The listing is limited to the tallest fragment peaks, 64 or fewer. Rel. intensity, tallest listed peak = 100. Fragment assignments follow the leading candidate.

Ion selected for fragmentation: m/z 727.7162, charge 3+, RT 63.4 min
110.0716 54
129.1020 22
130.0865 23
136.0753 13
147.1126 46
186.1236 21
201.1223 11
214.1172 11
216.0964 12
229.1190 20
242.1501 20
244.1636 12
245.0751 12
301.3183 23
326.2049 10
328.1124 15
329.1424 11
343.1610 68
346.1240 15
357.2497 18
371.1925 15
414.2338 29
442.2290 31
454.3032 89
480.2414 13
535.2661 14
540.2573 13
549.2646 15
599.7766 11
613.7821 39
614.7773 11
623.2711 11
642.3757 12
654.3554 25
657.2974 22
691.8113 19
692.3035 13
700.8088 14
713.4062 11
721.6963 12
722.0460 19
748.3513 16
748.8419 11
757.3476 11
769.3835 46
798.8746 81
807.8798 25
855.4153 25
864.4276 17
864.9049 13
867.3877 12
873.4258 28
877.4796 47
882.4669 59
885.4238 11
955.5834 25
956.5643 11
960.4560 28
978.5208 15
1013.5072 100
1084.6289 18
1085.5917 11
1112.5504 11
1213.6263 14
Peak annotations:
110.0716: imm H
129.1020: y1-H2O
130.0865: y1-NH3
147.1126: y1
201.1223: internal-TV
326.2049: y6-NH3²⁺
357.2497: y3
454.3032: y4
540.2573: b10-H2O²⁺
549.2646: b10²⁺
613.7821: b11²⁺
657.2974: b12²⁺
691.8113: b13-H2O²⁺
692.3035: b13-NH3²⁺
700.8088: b13²⁺
722.0460: parent-NH3³⁺
748.3513: b14-H2O²⁺
748.8419: b14-NH3²⁺
757.3476: b14²⁺
798.8746: b15-H2O²⁺
807.8798: b15²⁺
855.4153: b8-H2O
864.4276: b16²⁺
873.4258: b8
955.5834: y9
960.4560: b9
1084.6289: y10
Best match: NAMRATVESHESSLTLPPIK, probability 99%
PTMs: none; Calculated mass: 2180.1260 Da; Error: +0.4 ppm; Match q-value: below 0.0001; Protein match: [Pyruvate dehydrogenase (acetyl-transferring)] kinase isozyme 2, mitochondrial (Pdk2, Q9JK42); Species: Mus musculus; Neutral mass: 2180.127 Da; Residues whose order the peaks leave open: N1-E8, P18-I19
Likely co-fragmented peptide: LDNVMLDAEGHIK [z=2] - b2 229.1190, b3 343.1610, b4 442.2290, y6 654.3554, y7 769.3835, y8 882.4669, y9 1013.5072

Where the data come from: Organism(s): Mus musculus. Experimental condition: strain: C57BL/10J; extract: SDS lysate, MED FASP LysC and trypsin digest. The sample was digested using trypsin. Acquired on Q Exactive HF with HCD.